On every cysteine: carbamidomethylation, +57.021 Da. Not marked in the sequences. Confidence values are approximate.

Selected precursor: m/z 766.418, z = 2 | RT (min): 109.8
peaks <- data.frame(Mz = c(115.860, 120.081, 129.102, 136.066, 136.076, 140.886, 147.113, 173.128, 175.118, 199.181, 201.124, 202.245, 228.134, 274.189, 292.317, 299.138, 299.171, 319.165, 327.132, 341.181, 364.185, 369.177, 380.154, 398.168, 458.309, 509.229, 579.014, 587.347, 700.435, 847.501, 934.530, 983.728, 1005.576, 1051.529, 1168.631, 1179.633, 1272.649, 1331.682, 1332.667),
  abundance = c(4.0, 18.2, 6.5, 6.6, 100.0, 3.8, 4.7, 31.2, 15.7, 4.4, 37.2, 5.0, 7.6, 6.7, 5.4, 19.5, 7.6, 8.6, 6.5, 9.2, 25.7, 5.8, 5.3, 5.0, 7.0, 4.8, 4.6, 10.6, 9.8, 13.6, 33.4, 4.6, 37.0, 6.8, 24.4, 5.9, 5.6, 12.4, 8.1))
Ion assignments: [(120.08, "imm(F)"), (136.08, "imm(Y)"), (173.13, "a2"), (175.12, "y1"), (201.12, "b2"), (274.19, "y2"), (299.14, "internal YY-CO"), (327.13, "internal YY"), (364.19, "b3"), (398.17, "internal YYA"), (458.31, "y4"), (587.35, "y5"), (700.44, "y6"), (847.50, "y7"), (934.53, "y8"), (1005.58, "y9"), (1168.63, "y10"), (1331.68, "y11")]
Call: SLYYASFLEALVR
Match confidence: secure, 99%
Chemical formula: C73H110N16O20 | Calculated monoisotopic mass: 1530.8082 Da | Intensity explained: 77% | Backbone bonds with an ion: 10 of 12 | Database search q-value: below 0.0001 | Precursor neutral mass: 1530.821 Da | Stretches of unproven order: S1-L2, A10-L11

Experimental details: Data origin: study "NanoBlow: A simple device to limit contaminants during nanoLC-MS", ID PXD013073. Source organism: Mus musculus. Proteolysis: trypsin. Which instrument and fragmentation? Q Exactive and HCD.